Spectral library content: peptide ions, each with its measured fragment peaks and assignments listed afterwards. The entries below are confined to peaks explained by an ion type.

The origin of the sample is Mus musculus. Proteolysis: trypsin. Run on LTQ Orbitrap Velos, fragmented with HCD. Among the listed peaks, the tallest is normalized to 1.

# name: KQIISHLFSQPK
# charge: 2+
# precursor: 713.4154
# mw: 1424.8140
Mass      I(rel)    Ion
=============================
101.0713  0.23      Imm-Q
110.0717  0.51      Imm-H
120.0811  0.43      Imm-F
129.1025  1.00      y1-H2O
130.0870  0.12      y1-NH3
147.1129  0.37      y1
226.1548  0.13      y2-H2O
239.1483  0.09      b2-H2O
240.1336  0.11      b2-NH3
244.1662  1.00      y2
257.1610  0.07      b2
352.2356  0.08      b3-H2O
355.2329  0.08      int QII
370.2440  0.09      b3
459.2552  0.10      y4
606.3251  0.09      y5
943.4975  0.27      y8
1056.5820 0.23      y9
1169.6705 0.24      y10
1182.6522 0.09      b10
Probability: 0.99

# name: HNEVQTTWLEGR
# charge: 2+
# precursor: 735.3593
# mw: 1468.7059
Mass      I(rel)    Ion
=============================
110.0718  1.00      Imm-H
175.1198  0.07      y1
232.1405  0.18      y2
235.0830  0.11      b2-NH3
244.0932  0.05      int NE
252.1094  0.30      b2
363.1401  0.18      b3-H2O
381.1521  0.13      b3
480.2195  0.09      b4
660.3462  0.05      y5
726.8516  0.06      precursor-NH3(2+)
761.3924  0.07      y6
862.4440  0.13      y7
973.4711  0.05      y8-NH3
990.4984  0.15      y8
1089.5725 0.17      y9
1218.6119 0.20      y10
1332.6489 0.20      y11
Probability: 0.99

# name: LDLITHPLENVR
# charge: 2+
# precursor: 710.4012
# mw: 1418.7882
Mass      I(rel)    Ion
=============================
110.0717  0.22      Imm-H
158.0934  0.03      y1-NH3
175.1193  0.20      y1
199.1803  0.04      int LI-CO
201.1234  0.10      a2
227.1765  0.03      int LI
229.1176  0.25      b2
239.1136  0.11      int TH
342.2017  0.26      b3
388.2314  0.04      y3
432.7367  0.13      y7(2+)
483.2686  0.08      y8(2+)
517.2736  0.03      y4
596.3524  0.08      y10(2+)
653.8599  0.04      y11(2+)
665.4003  0.04      a6
693.3905  0.06      b6
701.8881  0.04      precursor-NH3(2+)
727.4092  1.00      y6
864.4658  0.26      y7
965.5192  0.39      y8
1078.6038 0.03      y9
Probability: 0.99

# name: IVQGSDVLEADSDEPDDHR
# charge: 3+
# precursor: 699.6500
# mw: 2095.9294
Mass      I(rel)    Ion
=============================
101.0716  0.29      Imm-Q
102.0557  0.11      Imm-E
110.0716  0.37      Imm-H
175.1196  0.38      y1
185.1652  0.95      a2
213.1604  0.27      b2
260.0881  0.09      int GSD
311.1394  0.09      y5-H2O(2+)
312.1783  1.00      y2
427.2089  0.07      y3
583.2780  0.07      b6-NH3
639.2900  0.49      y5
750.3141  0.09      y6-H2O
768.3301  0.18      y6
970.3919  0.24      y8
1156.4521 0.23      y10
1285.5000 0.11      y11
Probability: 0.99